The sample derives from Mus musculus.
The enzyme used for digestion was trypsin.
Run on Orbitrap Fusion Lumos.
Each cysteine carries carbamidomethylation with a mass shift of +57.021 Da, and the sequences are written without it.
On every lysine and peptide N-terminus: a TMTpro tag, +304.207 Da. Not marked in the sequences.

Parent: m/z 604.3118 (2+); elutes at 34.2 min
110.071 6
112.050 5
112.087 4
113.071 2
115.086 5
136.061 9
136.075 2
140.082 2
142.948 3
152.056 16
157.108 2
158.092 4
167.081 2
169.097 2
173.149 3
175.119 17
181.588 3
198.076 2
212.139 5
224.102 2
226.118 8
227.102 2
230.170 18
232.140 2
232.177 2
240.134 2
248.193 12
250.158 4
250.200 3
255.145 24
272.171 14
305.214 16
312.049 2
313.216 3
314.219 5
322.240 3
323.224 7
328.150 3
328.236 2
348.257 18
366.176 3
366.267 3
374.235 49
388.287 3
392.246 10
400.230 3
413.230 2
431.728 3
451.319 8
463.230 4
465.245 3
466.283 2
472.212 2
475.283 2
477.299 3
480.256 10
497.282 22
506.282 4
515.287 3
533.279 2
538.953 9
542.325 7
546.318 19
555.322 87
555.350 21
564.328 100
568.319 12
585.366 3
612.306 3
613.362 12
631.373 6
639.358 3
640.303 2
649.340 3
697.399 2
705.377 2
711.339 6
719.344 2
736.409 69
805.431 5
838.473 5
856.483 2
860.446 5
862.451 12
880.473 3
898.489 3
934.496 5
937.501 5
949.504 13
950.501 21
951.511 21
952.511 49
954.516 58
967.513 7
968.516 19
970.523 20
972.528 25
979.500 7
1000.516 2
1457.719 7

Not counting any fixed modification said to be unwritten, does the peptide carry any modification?
Yes, the peptide has phosphorylation on S1.

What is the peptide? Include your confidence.
1) S(ph)PAAPQPR	very strong, 99%

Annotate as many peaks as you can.
ion	m/z
y1	175.119
y2	272.171
y3	400.230
y4	497.282
y5	568.319
y6	639.358
y7	736.409
b1	472.212
b3	640.303
b4	711.339
y1-H2O	157.108
y1-NH3	158.092
y2-NH3	255.145
y4-NH3	480.256
b3-H3PO4	542.325
b4-H3PO4	613.362
b6-H3PO4	838.473
a3	612.306
p-H3PO4 2+	555.322
internal PAA	240.134
internal PAAPQ	465.245
imm(R-NH3)	112.087
whole tag	305.214

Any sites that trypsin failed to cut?
No site was missed.